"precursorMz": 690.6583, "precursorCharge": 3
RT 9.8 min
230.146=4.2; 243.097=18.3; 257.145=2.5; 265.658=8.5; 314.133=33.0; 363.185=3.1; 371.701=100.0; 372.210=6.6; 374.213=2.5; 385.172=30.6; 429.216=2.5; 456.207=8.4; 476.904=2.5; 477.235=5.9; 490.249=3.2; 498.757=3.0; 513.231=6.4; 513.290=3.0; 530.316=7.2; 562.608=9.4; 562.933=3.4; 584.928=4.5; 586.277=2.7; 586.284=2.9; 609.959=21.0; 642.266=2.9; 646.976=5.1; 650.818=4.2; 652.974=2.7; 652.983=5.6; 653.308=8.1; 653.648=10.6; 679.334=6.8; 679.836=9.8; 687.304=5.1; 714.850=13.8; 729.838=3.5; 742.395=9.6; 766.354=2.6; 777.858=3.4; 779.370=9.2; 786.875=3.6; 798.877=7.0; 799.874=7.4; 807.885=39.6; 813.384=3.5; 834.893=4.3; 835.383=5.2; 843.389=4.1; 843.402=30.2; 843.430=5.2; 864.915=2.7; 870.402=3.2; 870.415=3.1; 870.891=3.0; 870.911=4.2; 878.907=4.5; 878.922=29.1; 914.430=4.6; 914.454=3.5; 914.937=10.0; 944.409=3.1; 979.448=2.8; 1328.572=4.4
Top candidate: (+42.01)-AEAAAGEAGASERDPDAGRAR
Probability correct: 99%
Calculated mass: 2068.9522 Da
Mass error: +0.4 ppm
Share of listed intensity explained: 75%
From protein: Alkyldihydroxyacetonephosphate synthase, peroxisomal (Agps, Q8C0I1)
Residues: 2-22
Taxon: Mus musculus
Precursor neutral mass: 2068.953 Da
Fragment annotation: 230.146 (y4 2+), 243.097 (b2), 257.145 (y5-NH3 2+), 265.658 (y5 2+), 314.133 (b3), 363.185 (y7-NH3 2+), 371.701 (y7 2+), 385.172 (b4), 429.216 (y8 2+), 456.207 (b5), 498.757 (y9-NH3 2+), 513.231 (b6), 513.290 (y5-NH3), 530.316 (y5), 586.284 (y18 3+), 609.959 (y19 3+), 642.266 (b7), 650.818 (y12 2+), 652.974 (y20 3+), 679.334 (y13 2+), 679.836 (y13 2+ isotope), 714.850 (y14 2+), 742.395 (y7), 779.370 (y15 2+), 798.877 (y16-H2O 2+), 807.885 (y16 2+), 834.893 (y17-NH3 2+), 843.402 (y17 2+), 870.402 (y18-NH3 2+), 870.911 (y18-NH3 2+ isotope), 878.922 (y18 2+), 914.430 (y19 2+), 1328.572 (b14)

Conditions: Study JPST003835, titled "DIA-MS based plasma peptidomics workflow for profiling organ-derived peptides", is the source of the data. Sample from Mus musculus. Conditions of this sample: material: kidney; extract: endogenous peptide extract. Take into account that no protease digestion was applied to these peptides. Measured on timsTOF HT.